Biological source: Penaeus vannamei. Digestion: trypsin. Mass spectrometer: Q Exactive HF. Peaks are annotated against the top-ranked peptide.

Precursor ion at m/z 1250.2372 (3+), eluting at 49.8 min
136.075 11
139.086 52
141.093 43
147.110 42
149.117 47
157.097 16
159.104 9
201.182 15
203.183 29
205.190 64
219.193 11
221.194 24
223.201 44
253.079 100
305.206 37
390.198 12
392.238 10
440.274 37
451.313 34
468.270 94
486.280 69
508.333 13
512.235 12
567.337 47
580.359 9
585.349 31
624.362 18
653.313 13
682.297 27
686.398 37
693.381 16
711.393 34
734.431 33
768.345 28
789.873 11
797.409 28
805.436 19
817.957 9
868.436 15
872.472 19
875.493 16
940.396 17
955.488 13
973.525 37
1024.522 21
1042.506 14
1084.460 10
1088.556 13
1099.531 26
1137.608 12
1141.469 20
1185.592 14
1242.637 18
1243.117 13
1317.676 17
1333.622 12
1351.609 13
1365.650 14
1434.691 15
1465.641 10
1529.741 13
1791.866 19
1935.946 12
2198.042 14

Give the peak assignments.
immonium Y	136.075
y_4-H2O^2	390.198
b_1	392.238
y_1	451.313
y_2	580.359
b_3	653.313
b_4	768.345
y_4	797.409
y_5	868.436
b_6	940.396
y_6	955.488
y_7-H2O	1024.522
y_7	1042.506
b_8	1084.460
y_8	1099.531
b_9	1141.469
y_10	1333.622
b_11	1351.609
y_11	1434.691
b_12	1465.641
y_12-H2O	1529.741

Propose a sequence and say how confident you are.
1) (itraq8)-STC(cam)N(deam)GDSGGPLNLNGMTYGITSFGSSAGC(cam)EK(itraq8): almost certain, 98%

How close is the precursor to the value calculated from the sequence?
The calculated m/z equals 1250.2498; accordingly, the error equals -10.1 ppm.

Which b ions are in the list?
b1, b3, b4, b6, b8, b9, b11 and b12.

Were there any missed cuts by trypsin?
Count: 0.